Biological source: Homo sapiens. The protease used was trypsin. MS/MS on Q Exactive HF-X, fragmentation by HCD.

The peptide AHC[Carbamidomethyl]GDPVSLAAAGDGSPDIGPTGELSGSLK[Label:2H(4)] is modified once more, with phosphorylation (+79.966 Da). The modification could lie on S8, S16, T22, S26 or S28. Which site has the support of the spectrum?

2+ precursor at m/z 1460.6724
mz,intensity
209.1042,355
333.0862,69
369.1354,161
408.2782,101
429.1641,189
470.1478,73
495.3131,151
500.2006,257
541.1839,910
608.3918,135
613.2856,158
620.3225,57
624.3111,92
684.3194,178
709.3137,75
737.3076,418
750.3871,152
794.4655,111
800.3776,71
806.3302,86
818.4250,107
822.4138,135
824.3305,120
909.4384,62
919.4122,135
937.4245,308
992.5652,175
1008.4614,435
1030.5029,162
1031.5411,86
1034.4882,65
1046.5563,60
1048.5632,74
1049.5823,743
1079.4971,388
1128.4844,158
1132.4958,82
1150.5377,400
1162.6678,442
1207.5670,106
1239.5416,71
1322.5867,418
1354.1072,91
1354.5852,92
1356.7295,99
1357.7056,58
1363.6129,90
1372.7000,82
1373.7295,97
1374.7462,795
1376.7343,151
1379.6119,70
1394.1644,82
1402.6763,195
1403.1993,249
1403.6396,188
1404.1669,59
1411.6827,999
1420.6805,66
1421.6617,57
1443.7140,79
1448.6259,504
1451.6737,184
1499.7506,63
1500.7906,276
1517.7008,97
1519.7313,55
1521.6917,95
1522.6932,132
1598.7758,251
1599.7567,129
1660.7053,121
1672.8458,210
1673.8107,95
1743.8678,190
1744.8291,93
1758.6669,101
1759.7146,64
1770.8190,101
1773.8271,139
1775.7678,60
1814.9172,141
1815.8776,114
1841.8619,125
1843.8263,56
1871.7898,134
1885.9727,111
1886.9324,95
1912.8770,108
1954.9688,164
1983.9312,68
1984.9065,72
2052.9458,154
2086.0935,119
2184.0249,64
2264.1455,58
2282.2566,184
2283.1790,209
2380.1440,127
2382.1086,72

The modified site is S16, giving AHC[Carbamidomethyl]GDPVSLAAAGDGS[Phospho]PDIGPTGELSGSLK[Label:2H(4)]. On the basis of y11 at 1049.5823, y12 at 1162.6678 and y14 at 1374.7462, the site that fits is S16, not T22. S16, not S8, is consistent with b10 at 1008.4614, b12 at 1150.5377 and b14 at 1322.5867. It is S16, and not S26, that fits y11 at 1049.5823, y12 at 1162.6678 and y14 at 1374.7462.

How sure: confident
Fragment assignments: 1411.6827 (parent-98^2); 541.1839 (b5); 1374.7462 (y14); 1049.5823 (y11); 1448.6259 (b16-98); 1162.6678 (y12); 1008.4614 (b10); 737.3076 (b7); 1322.5867 (b14); 1150.5377 (b12); 1079.4971 (b11); 209.1042 (b2); 937.4245 (b9); 1500.7906 (y16-98); 1598.7758 (y16); 1672.8458 (y18-98); 1743.8678 (y19-98); 1451.6737 (parent-18^2); 992.5652 (y10); 369.1354 (b3); 495.3131 (y5); 1814.9172 (y20-98); 919.4122 (b9-18); 608.3918 (y6); 1871.7898 (b19); 2380.1440 (y25); 1841.8619 (y19); 1660.7053 (b18-98); 824.3305 (b8); 2086.0935 (y23-98); 794.4655 (y8); 1885.9727 (y21-98); 1912.8770 (y20); 1207.5670 (b13); 1770.8190 (y18); 408.2782 (y4); 1758.6669 (b18); 1356.7295 (y14-18); 806.3302 (b8-18); 709.3137 (a7); 470.1478 (internal HC[Carbamidomethyl]GD); 1379.6119 (b15); 333.0862 (internal C[Carbamidomethyl]GD); 1983.9312 (y21); 2184.0249 (y23); 1357.7056 (y14-17)